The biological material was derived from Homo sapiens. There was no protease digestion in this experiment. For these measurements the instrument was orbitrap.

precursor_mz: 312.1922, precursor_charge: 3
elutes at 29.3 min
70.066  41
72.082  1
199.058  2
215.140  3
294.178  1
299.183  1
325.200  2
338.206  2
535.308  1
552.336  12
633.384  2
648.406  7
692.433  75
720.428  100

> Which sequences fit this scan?
RAAPRPAPV (confidence 0.99)

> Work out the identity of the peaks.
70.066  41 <immonium P>
72.082  1 <immonium V>
199.058  2 <n/a>
215.140  3 <y2>
294.178  1 <n/a>
299.183  1 <b3>
325.200  2 <b6++>
338.206  2 <n/a>
535.308  1 <b5-NH3>
552.336  12 <b5>
633.384  2 <n/a>
648.406  7 <n/a>
692.433  75 <a7>
720.428  100 <b7>

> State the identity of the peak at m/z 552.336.
Identity of m/z 552.336: b5 - the first 5 residues (RAAPR), charge 1+.

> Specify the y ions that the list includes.
y2.

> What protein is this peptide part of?
Coiled-coil-helix-coiled-coil-helix domain-containing protein 2 (CHCHD2, Q9Y6H1), residues 23 to 31 (not unique: other genes encoding it, 1).